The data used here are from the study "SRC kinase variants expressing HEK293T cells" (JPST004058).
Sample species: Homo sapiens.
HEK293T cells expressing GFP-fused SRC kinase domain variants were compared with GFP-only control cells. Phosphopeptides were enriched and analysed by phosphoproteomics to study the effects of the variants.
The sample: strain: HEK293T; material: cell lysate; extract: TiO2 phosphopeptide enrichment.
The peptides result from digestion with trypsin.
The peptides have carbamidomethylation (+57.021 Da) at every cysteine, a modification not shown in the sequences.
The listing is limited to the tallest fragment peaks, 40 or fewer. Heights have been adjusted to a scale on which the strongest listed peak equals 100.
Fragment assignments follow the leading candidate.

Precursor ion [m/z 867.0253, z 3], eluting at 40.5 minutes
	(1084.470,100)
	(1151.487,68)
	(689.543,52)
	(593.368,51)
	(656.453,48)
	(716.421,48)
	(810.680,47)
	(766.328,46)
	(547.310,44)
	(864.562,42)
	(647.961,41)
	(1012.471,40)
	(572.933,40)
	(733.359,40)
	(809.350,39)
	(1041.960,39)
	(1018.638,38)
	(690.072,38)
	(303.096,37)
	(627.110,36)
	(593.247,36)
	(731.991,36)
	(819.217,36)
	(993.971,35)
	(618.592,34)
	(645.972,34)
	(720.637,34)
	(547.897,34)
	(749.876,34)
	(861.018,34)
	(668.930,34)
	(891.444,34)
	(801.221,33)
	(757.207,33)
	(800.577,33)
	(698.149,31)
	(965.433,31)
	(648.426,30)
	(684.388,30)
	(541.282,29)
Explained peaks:
303.096 b2
733.359 y11(2+)
766.328 y18(3+)
801.221 b6-H2O
819.217 b6
861.018 parent-H2O(3+)
965.433 y7
1084.470 y17(2+)
Putative peptide: [Acetyl]-MEESGY[Phospho]ESVLCVKPDVHVY[Phospho]R (85%); else none of these (15%)
Mods: acetylation on the N-terminus, phosphorylation on Y6 and phosphorylation on Y19; Calculated mass: 2598.0573 Da; Precursor error: -1.2 ppm; Share of listed intensity explained: 22%; From protein: Adaptin ear-binding coat-associated protein 2 (NECAP2, Q9NVZ3); Organism: Homo sapiens; Observed mass: 2598.054 Da; Residues the ladder does not order: M1-E2, S4-Y6, E7-V9, L10-K13, P14-R20